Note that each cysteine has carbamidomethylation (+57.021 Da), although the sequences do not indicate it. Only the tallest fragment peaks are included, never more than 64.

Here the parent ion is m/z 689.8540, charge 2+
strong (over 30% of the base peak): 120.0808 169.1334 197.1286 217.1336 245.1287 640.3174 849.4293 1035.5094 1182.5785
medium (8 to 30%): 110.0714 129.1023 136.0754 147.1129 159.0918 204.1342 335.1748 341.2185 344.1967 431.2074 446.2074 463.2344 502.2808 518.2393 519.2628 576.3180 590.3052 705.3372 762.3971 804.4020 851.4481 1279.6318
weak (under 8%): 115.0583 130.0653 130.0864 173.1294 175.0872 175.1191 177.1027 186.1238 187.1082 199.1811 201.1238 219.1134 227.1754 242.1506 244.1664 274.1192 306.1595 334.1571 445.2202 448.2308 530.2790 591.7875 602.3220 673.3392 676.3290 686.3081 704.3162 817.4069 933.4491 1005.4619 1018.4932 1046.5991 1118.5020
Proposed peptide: VPFWSWLQMGK
Estimated confidence: high
Monoisotopic mass: 1377.6904 Da; Intensity explained: 80%; Cleavages seen: 10 of 10; Protein: Dolichyl-phosphate beta-glucosyltransferase (Alg5, Q9DB25); Residues: 291-301; Species: Mus musculus; Termini: one end was not made by the enzyme; Stretches of unproven order: none
Annotation:
- y1, 147.11
- y2, 204.13
- y3, 335.17
- y4, 463.23
- y5, 576.32
- y6, 762.40
- y7, 849.43
- y8, 1035.51
- y9, 1182.58
- y9++, 591.79
- y10, 1279.63
- y10++, 640.32
- b2, 197.13
- b3, 344.20
- b4, 530.28
- y1-H2O, 129.10
- y1-NH3, 130.09
- y2-H2O, 186.12
- y2-NH3, 187.11
- y4-H2O, 445.22
- y4-NH3, 446.21
- a2, 169.13
- a4, 502.28
- internal PF-CO, 217.13
- internal LQ, 242.15
- internal PF, 245.13
- internal WS, 274.12
- internal FW-CO, 306.16
- internal FW, 334.16
- internal PFW, 431.21
- internal PFWS, 518.24
- internal PFWSW, 704.32
- internal PFWSWL, 817.41
- F immonium, 120.08
- W immonium, 159.09

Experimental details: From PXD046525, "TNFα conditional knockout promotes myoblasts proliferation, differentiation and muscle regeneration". The sample derives from Mus musculus. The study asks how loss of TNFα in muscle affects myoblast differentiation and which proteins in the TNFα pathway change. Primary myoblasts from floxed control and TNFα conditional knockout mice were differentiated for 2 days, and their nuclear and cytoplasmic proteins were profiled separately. Sample conditions: material: primary myoblasts; genotype: floxed control (Tnf flox); time: 2 days differentiation; extract: cytoplasmic protein fraction. The proteins had been digested by trypsin. Fragmentation: HCD; instrument: Orbitrap Exploris 480.